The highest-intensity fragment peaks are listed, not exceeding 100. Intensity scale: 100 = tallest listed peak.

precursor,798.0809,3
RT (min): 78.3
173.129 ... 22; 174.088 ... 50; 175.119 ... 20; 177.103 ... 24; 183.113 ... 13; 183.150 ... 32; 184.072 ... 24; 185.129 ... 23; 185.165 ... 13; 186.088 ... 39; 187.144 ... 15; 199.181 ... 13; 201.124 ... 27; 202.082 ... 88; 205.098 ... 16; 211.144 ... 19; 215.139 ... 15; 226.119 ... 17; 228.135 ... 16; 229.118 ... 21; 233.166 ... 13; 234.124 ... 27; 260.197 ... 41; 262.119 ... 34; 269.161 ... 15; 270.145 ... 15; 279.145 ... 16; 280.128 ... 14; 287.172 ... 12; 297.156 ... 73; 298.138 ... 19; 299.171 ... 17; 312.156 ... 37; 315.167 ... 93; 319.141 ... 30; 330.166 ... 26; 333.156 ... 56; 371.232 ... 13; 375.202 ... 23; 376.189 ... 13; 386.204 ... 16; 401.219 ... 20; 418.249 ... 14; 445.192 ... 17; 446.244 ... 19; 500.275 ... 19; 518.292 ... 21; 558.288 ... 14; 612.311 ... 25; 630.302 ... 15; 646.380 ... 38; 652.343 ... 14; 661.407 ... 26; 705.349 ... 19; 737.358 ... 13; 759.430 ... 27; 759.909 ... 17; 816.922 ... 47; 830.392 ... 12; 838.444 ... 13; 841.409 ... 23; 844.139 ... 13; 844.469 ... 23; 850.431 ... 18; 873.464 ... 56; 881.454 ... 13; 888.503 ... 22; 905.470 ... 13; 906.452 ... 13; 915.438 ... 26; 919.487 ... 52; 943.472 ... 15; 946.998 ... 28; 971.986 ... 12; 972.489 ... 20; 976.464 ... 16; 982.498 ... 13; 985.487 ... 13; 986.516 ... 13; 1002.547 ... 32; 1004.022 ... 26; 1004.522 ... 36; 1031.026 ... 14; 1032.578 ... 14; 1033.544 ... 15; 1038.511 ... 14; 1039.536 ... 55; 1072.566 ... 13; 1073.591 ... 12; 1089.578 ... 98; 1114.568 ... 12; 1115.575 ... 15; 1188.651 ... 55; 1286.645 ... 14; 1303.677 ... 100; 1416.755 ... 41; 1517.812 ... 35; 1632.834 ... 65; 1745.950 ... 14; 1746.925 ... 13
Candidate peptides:
- NSIANFIDTLDVSNEIKEELK (prob. 0.99)
Mass error: +1.6 ppm
Share of listed intensity explained: 57%
Bonds covered: 14 of 20
Observed mass: 2391.221 Da
Residues whose order the peaks leave open: N1-S2, V12-S13, E15-I16, K17-E19, L20-K21
Matched peaks: 315.167: b3+, 202.082: b2+, 297.156: b3-H2O+, 1632.834: y14+, 333.156: int. ANF, 873.464: y15++, 1188.651: y10+, 1039.536: y18++, 174.088: a2+, 816.922: y14++, 260.197: y2+, 1416.755: y12+, 186.088: int. AN, 646.380: y5+, 312.156: int. IDT-H2O, 1004.522: y17++ isotope, 1517.812: y13+, 262.119: int. NF, 1002.547: y8+, 946.998: y16++, 234.124: int. NF-CO, 201.124: int. SI, 330.166: int. IDT, 1004.022: y17++, 184.072: b2-H2O+, 185.129: int. IA, 375.202: int. NFI, 888.503: y7+, 173.129: int. SI-CO, 229.118: int. ID, 298.138: b3-NH3+, 500.275: y4-H2O+, 446.244: int. IANF, 445.192: int. DTLD, 299.171: int. IAN, 386.204: b4+, 215.139: int. TL, 187.144: int. TL-CO, 652.343: y11++, 1031.026: y18-NH3++, 371.232: y3-H2O+, 376.189: int. FID, 183.113: int. SI-H2O, 1072.566: y9-NH3+, 1114.568: b20-H2O++, 287.172: a3+

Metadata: Species sampled: Maribacter sp. MAR_2009_72. Sample details: strain: MAR_2009_72 (DSM 29384); material: cells; medium: HaHa_100V with 0.3 g/L casamino acids; treatment: galactose; dose: 2 g/L; time: harvest at OD600 0.25. Digestion protease: trypsin. The instrument was Q Exactive HF, and the fragmentation method was HCD.